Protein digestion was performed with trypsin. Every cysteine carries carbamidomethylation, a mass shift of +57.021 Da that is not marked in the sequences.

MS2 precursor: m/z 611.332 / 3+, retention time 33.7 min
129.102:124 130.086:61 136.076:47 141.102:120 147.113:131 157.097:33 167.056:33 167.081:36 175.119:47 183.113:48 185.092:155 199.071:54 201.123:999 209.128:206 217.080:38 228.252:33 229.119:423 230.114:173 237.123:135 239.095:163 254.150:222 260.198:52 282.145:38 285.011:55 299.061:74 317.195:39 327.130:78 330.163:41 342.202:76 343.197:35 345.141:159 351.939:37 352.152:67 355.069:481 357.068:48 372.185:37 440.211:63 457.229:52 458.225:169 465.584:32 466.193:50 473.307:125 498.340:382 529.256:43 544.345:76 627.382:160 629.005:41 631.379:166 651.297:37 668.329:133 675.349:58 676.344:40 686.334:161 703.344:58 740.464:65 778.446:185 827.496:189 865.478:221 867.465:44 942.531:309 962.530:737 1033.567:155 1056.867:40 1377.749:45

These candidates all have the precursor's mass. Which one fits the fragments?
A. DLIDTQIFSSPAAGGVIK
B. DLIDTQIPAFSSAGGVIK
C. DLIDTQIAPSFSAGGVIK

C; DLIDTQIAPSFSAGGVIK. Matched ions (b and y): 9 for A, 11 for B and 13 for C.

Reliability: very strong
Fragment assignments:
y1-H2O: 129.102
y1-NH3: 130.086
y1: 147.113
internal-GV: 157.097
internal-PS-H2O: 167.081
internal-PS: 185.092
internal-DT-H2O: 199.071
a2: 201.123
internal-DT: 217.080
b2: 229.119
internal-TQ: 230.114
y2: 260.198
internal-DTQ-H2O: 327.130
internal-IDT: 330.163
b3: 342.202
internal-TQI: 343.197
internal-DTQ: 345.141
b4: 457.229
internal-IDTQ: 458.225
y5: 473.307
y6: 544.345
y7: 631.379
b6-H2O: 668.329
b6: 686.334
y8: 778.446
y9: 865.478
y10: 962.530
y11: 1033.567